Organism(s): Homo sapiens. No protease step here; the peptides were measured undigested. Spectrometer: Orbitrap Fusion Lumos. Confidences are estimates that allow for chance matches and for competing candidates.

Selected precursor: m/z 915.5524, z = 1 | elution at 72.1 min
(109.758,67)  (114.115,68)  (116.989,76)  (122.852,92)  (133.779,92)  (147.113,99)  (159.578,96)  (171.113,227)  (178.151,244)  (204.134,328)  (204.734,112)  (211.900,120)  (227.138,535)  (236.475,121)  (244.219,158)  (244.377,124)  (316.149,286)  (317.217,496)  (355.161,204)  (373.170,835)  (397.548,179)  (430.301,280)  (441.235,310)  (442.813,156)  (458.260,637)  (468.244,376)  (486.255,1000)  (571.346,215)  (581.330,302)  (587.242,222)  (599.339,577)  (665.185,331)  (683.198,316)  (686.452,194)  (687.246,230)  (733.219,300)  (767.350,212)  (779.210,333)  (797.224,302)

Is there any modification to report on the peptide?
None.

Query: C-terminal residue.
K (lysine).

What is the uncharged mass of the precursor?
That works out to 914.545 Da: (m/z − 1.00728) × 1.

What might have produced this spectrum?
{"GLSDIILGK": "99%"}

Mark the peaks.
147.113 -> y1, 171.113 -> b2, 204.134 -> y2, 316.149 -> int LSD, 317.217 -> y3, 355.161 -> b4-H2O, 373.170 -> b4, 430.301 -> y4, 458.260 -> a5, 468.244 -> b5-H2O, 486.255 -> b5, 571.346 -> a6, 581.330 -> b6-H2O, 599.339 -> b6

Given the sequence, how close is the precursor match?
A theoretical m/z of 915.5510 puts the error at +1.6 ppm.

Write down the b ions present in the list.
b2, b4, b5 and b6.

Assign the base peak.
The annotation at m/z 486.255 is b5, which stands for the first 5 residues (GLSDI), charge 1+.

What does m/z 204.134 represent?
m/z 204.134 is assigned as y2, that is, the last 2 residues (GK), charge 1+.